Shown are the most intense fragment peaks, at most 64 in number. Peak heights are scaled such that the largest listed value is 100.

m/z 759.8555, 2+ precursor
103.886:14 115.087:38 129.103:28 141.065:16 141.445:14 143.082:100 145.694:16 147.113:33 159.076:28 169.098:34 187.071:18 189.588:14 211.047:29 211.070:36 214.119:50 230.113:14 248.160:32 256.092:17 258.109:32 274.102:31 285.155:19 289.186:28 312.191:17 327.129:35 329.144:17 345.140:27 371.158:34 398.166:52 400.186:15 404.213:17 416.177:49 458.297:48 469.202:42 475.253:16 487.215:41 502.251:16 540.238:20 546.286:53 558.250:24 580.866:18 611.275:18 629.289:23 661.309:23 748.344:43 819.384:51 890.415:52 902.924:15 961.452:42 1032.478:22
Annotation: 147.113: y1 +K, 289.186: y3 +AA, 404.213: y4 +D, 475.253: y5 +A, 546.286: y6 +A, 661.309: y7 +N[Deamidated], 748.344: y8 +S, 819.384: y9 +A, 890.415: y10 +A, 961.452: y11 +A, 1032.478: y12 +A, 143.082: b2 +AA, 214.119: b3 +A, 416.177: b5 +SD, 487.215: b6 +A, 558.250: b7 +A, 629.289: b8 +A, 129.103: y1-H2O, 398.166: b5-H2O, 469.202: b6-H2O, 540.238: b7-H2O, 611.275: b8-H2O, 115.087: a2, 141.065: int(AS-H2O), 159.076: int(AS), 187.071: int(DA), 230.113: int(AAS), 256.092: int(ASD-H2O), 258.109: int(DAA), 274.102: int(ASD), 285.155: int(AAAA), 329.144: int(DAAA), 345.140: int(AASD)
ID: AAASDAAAAASN[Deamidated]AADAAK
Confidence: 0.99
Modifications: deamidation on N12
Chemical formula: C60H99N19O27
Monoisotopic mass: 1517.6958 Da
Intensity explained: 74%
Bond coverage: 14 of 17
Protein: LIPOPROTEIN (H16_A3341, Q0K6G1)
Organism: Cupriavidus necator
Precursor neutral mass: 1517.696 Da

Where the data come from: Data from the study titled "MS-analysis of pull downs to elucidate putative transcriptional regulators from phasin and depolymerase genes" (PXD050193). The sample was obtained from Cupriavidus necator H16. Experimental condition: strain: Re2058/pCB113 (derived from H16); material: promoter pull-down eluate from crude protein extract; medium: mineral salts medium with canola oil and urea; treatment: promoter DNA pull-down. Digestion protease: trypsin. Mass spectrometer: Q Exactive HF. Fragments with a clear isotope pattern were recalculated as singly charged ions.